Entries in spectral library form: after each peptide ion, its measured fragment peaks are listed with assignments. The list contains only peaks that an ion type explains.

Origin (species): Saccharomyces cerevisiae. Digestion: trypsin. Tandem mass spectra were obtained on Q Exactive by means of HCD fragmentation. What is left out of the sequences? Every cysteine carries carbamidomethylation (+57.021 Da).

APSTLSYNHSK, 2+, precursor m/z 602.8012
1. (129.102, 0.990) (y1-H2O)
2. (130.086, 0.485) (y1-NH3)
3. (141.102, 0.919) (a2)
4. (147.113, 0.621) (y1)
5. (157.097, 0.092) (int PS-CO)
6. (169.097, 0.643) (b2)
7. (185.092, 0.328) (int PS)
8. (234.145, 0.231) (y2)
9. (238.118, 0.090) (b3-H2O)
10. (256.129, 0.254) (b3)
11. (268.129, 0.334) (int PST-H2O)
12. (286.139, 0.178) (int PST)
13. (339.166, 0.241) (b4-H2O)
14. (353.193, 0.101) (y3-H2O)
15. (357.176, 0.190) (b4)
16. (371.203, 0.341) (y3)
17. (466.235, 0.074) (y8-H2O++)
18. (466.736, 0.079) (y8-H2O++ M+1)
19. (468.219, 0.085) (y4-NH3)
20. (485.246, 0.078) (y4)
21. (502.202, 0.086) (int SYNH)
22. (509.751, 0.084) (y9-H2O++)
23. (558.278, 0.105) (y10-H2O++)
24. (567.283, 0.444) (y10++)
25. (648.308, 0.295) (y5)
26. (717.332, 0.200) (y6-H2O)
27. (718.319, 0.073) (y6-NH3)
28. (735.342, 1.000) (y6)
29. (830.416, 0.081) (y7-H2O)
30. (848.425, 0.694) (y7)
31. (932.453, 0.091) (y8-NH3)
32. (949.473, 0.548) (y8)
33. (1018.491, 0.095) (y9-H2O)
34. (1019.482, 0.205) (y9-NH3)
35. (1036.508, 0.762) (y9)
Assignment confidence: 0.99

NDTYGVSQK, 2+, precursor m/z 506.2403
1. (129.102, 0.525) (y1-H2O)
2. (130.086, 0.139) (y1-NH3)
3. (136.075, 0.427) (imm. Y)
4. (147.112, 0.374) (y1)
5. (157.096, 0.066) (int GV)
6. (202.082, 0.294) (a2)
7. (212.066, 0.069) (b2-H2O)
8. (213.050, 0.115) (b2-NH3)
9. (216.097, 0.120) (int SQ)
10. (230.076, 0.749) (b2)
11. (258.144, 0.101) (y2-NH3)
12. (275.170, 0.146) (y2)
13. (313.112, 0.144) (b3-H2O)
14. (362.202, 0.730) (y3)
15. (382.700, 0.080) (y7-H2O++)
16. (461.270, 0.121) (y4)
17. (518.291, 1.000) (y5)
18. (681.356, 0.759) (y6)
19. (782.400, 0.370) (y7)
Assignment confidence: 0.99